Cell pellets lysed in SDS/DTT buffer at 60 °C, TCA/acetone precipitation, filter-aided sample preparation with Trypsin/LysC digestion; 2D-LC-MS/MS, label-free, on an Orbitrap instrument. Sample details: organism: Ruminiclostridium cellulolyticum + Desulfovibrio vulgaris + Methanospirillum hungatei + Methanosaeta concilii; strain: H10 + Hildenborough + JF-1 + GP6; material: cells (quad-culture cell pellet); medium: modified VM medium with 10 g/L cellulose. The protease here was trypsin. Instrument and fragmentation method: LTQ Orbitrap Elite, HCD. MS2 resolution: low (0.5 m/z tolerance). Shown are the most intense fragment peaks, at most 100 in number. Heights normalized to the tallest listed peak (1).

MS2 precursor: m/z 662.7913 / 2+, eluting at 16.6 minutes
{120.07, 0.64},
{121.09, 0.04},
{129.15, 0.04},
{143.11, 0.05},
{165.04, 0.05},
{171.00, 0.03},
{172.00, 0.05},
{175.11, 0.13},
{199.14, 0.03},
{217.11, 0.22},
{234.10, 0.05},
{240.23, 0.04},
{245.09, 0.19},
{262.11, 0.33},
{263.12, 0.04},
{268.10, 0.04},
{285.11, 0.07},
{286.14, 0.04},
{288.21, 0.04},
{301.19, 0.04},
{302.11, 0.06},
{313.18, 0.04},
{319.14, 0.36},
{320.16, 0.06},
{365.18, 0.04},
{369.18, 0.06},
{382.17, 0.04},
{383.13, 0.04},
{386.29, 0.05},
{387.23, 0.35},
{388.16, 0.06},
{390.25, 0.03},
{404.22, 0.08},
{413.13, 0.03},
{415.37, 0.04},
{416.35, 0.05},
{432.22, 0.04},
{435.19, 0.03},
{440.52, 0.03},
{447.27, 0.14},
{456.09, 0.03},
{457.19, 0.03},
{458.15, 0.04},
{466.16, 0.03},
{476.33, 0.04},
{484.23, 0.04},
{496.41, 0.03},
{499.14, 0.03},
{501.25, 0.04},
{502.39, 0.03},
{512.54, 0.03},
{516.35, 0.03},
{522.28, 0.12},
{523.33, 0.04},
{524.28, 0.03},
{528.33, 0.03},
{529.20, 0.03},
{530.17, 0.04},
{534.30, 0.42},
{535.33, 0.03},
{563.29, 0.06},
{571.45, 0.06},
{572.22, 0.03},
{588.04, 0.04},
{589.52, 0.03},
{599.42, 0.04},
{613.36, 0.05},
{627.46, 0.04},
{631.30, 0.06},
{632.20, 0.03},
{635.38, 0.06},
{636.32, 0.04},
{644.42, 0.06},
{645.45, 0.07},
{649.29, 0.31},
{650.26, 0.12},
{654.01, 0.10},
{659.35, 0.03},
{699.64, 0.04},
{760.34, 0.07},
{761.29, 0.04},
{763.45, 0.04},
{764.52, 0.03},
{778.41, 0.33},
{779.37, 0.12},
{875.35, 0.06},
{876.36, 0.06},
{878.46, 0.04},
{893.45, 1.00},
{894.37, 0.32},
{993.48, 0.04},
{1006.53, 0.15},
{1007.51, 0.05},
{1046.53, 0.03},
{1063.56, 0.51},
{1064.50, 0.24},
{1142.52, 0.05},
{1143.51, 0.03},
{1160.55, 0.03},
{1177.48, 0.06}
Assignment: FNGLDEDSGQSR [0.99]
Formula: C53H81N17O23; Calculated monoisotopic mass: 1323.5691 Da; Precursor mass error: -0.8 ppm; Intensity explained: 59%; Bond coverage: 10 of 11; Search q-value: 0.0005; Source protein: Extracellular solute-binding protein family 1 (Ccel_1133, B8HZZ0); Residues: 274-285; Species: Ruminiclostridium cellulolyticum; Order not fixed by the main ion series: Q10-S11
Fragment annotation: 175.11 y1 | 390.25 y3 | 447.27 y4 | 534.30 y5 | 649.29 y6 | 778.41 y7 | 893.45 y8 | 1006.53 y9 | 1063.56 y10 | 1177.48 y11 | 319.14 b3 | 432.22 b4 | 878.46 b8 | 631.30 y6-H2O | 760.34 y7-H2O | 875.35 y8-H2O | 1160.55 y11-NH3 | 245.09 b2-NH3 | 301.19 b3-H2O | 302.11 b3-NH3 | 529.20 b5-H2O | 530.17 b5-NH3 | 659.35 b6-NH3 | 234.10 a2 | 404.22 a4 | 262.11 b2 or y2 | 654.01 precursor-H2O++ | 535.33 y5 isotope | 650.26 y6 isotope | 779.37 y7 isotope | 894.37 y8 isotope | 1007.51 y9 isotope | 1064.50 y10 isotope